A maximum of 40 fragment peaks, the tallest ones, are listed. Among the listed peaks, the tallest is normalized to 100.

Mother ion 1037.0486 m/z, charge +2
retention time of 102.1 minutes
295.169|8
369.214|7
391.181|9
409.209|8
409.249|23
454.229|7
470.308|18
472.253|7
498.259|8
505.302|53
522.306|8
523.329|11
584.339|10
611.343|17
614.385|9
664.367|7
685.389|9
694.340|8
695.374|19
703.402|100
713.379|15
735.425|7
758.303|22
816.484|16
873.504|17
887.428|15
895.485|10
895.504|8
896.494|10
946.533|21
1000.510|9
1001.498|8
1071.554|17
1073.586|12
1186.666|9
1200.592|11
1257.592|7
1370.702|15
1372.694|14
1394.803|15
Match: GNVLSLEC(pam)IAEGLPTPIIY (prob. 0.99)
Modifications: propionamide on C8
Precursor mass error: -1.8 ppm
Backbone bonds with an ion: 10 of 18
Protein: Neuronal cell adhesion molecule (NRCAM, Q92823)
What each peak is: y2 (295.169) | internal GLPT (369.214) | b5-NH3 (454.229) | y4 (505.302) | b6 (584.339) | y6-H2O (685.389) | b7-H2O (695.374) | y6 (703.402) | b7 (713.379) | y7 (816.484) | y8 (873.504) | b8 (887.428) | b9 (1000.510) | b10 (1071.554) | y10 (1073.586) | y11 (1186.666) | b11 (1200.592) | b13 (1370.702)

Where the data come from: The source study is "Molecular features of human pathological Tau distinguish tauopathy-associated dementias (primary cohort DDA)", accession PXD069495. The material is from Homo sapiens. The sample: material: cerebral cortex; clinical group: chronic traumatic encephalopathy; extract: sarkosyl-insoluble fraction. Proteins were proteolysed with trypsin. Acquisition was done on timsTOF Pro.